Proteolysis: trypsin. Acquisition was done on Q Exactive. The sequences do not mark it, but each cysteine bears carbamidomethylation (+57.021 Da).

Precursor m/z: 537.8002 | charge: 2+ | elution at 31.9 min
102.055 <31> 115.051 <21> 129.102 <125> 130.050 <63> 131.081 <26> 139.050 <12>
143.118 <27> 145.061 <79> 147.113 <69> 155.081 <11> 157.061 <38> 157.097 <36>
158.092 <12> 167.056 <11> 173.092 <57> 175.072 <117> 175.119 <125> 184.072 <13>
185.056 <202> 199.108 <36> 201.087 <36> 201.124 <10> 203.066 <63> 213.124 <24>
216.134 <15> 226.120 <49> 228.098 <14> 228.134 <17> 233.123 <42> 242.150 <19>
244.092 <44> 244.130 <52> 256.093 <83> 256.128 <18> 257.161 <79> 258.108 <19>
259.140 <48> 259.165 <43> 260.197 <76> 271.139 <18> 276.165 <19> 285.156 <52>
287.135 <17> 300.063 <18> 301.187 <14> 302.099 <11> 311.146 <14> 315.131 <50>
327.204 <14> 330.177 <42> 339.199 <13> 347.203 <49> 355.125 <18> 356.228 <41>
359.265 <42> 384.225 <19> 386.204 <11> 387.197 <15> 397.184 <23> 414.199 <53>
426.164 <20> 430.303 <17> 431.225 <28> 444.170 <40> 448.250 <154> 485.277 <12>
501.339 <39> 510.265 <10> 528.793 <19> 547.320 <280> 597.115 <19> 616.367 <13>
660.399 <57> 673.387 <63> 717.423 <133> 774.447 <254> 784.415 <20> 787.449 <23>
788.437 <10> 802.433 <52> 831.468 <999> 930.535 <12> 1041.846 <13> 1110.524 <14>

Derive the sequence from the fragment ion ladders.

The precursor ion (m/z 537.8002, charge 2+) has a neutral mass of 1073.586 Da.

Series: y; read from: C-terminus; start: water plus a proton (19.018):
y1 175.119: +156.101 = R
y2 276.165: +101.046 = T
y3 347.203: +71.038 = A
y4 448.250: +101.047 = T
y5 547.320: +99.070 = V
y6 660.399: +113.079 = L/I
y7 717.423: +57.024 = G
y8 774.447: +57.024 = G
y9 831.468: +57.021 = G
y10 930.535: +99.067 = V
Final y -> MH+: 144.06 = possibly G + S

From a start of one proton (1.007), the b ions read from the N-terminal end:
b2 145.061: +144.054 = possibly G + S
b3 244.130: +99.069 = V

Reading, N- to C-terminus: (144.054 Da)VGGGLVTATR (unresolved stretches are given as masses). Mass does not tell L from I, so L stands for either.

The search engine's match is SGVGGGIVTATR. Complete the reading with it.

- SG: calculated 144.053, observed 144.054
The peptide's calculated mass is 1073.583 Da.

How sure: confident
Peak labels:
ion	m/z
int(GG)	115.051
int(GV-CO)	129.102
b2	145.061
int(TA-H2O)	155.081
int(GV)	157.097
y1-NH3	158.092
int(TA)	173.092
y1	175.119
int(VT)	201.124
a3	216.134
b3-H2O	226.120
int(GGI)	228.134
b3	244.130
y2-NH3	259.140
int(GVGG)	271.139
y2	276.165
int(GGGI)	285.156
int(GGIV)	327.204
y3-NH3	330.177
y3	347.203
b6-H2O	397.184
y4-NH3	431.225
y4	448.250
y11-H2O^2	485.277
b7-H2O	510.265
precursor-H2O^2	528.793
y5	547.320
y6	660.399
y7	717.423
y8	774.447
y9	831.468
y10	930.535